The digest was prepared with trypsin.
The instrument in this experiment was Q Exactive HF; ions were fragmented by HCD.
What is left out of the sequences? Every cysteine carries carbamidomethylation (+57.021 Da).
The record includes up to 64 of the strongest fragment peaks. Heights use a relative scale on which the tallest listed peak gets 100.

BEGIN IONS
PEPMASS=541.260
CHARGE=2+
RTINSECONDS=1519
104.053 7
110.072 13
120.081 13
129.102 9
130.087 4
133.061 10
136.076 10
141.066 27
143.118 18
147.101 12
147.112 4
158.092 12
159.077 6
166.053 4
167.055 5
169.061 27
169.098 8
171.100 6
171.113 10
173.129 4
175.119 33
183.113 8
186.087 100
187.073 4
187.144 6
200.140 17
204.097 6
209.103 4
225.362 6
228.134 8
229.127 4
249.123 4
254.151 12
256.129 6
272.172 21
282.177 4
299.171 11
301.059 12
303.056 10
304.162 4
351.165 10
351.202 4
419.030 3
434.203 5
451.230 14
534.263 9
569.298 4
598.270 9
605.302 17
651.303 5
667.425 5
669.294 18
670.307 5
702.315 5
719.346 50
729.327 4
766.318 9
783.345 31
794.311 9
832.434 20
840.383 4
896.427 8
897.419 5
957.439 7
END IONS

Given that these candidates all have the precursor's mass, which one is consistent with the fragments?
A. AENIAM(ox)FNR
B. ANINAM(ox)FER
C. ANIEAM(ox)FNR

B.

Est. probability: 0.99
Assignments:
mz,ion
104.053,imm M
120.081,imm F
158.092,a2
169.061,b2-NH3
175.119,y1
186.087,b2
200.140,internal-NI-CO
228.134,internal-NI
299.171,b3
304.162,y2
434.203,y3-NH3
451.230,y3
534.263,y4-CH4SO
598.270,y4
605.302,y5-CH4SO
719.346,y6-CH4SO
766.318,y6-NH3
783.345,y6
832.434,y7-CH4SO
896.427,y7